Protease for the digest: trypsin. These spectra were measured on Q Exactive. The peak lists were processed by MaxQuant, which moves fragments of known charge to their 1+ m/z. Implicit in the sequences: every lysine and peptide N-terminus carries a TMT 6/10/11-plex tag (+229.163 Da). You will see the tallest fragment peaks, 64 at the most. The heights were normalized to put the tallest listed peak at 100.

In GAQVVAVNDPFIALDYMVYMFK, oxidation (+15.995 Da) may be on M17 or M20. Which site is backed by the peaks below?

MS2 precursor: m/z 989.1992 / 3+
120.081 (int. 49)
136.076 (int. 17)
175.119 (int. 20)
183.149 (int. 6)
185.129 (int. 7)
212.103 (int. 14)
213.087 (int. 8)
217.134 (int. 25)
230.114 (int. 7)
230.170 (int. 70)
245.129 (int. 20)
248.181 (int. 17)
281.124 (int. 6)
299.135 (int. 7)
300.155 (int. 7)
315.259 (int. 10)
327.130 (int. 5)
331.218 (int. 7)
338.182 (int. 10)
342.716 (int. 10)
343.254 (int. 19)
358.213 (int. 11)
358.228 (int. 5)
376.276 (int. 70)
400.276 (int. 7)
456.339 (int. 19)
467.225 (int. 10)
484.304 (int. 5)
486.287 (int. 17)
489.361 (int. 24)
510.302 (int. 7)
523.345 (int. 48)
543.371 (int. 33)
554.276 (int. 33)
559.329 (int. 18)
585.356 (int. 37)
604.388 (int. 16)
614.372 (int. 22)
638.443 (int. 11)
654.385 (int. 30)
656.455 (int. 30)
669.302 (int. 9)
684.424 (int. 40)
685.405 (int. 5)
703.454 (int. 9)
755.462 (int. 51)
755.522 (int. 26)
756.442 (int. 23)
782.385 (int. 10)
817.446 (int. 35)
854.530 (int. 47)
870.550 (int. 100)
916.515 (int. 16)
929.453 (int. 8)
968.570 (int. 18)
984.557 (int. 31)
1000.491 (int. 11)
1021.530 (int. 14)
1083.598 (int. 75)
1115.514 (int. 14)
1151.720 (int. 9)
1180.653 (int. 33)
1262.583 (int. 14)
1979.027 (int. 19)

On the basis of y3 at 654.385, y4 at 817.446 and y5 at 916.515, the site that fits is M17, not M20. It is on M17, making the peptide GAQVVAVNDPFIALDYM[Oxidation]VYMFK.

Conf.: 0.90
Peak assignments: {"immonium F": 120.081, "immonium Y": 136.076, "int. IA": 185.129, "int. DP": 213.087, "int. PF-CO": 217.134, "whole tag": 230.170, "int. PF": 245.129, "int. ALD": 300.155, "int. NDP": 327.130, "int. PFI": 358.213, "b2": 358.228, "y1": 376.276, "b3": 486.287, "y2": 523.345, "b4": 585.356, "y3": 654.385, "b5": 684.424, "b6": 755.462, "y4": 817.446, "b7": 854.530, "y5": 916.515, "b8": 968.570, "b9": 1083.598, "b10": 1180.653}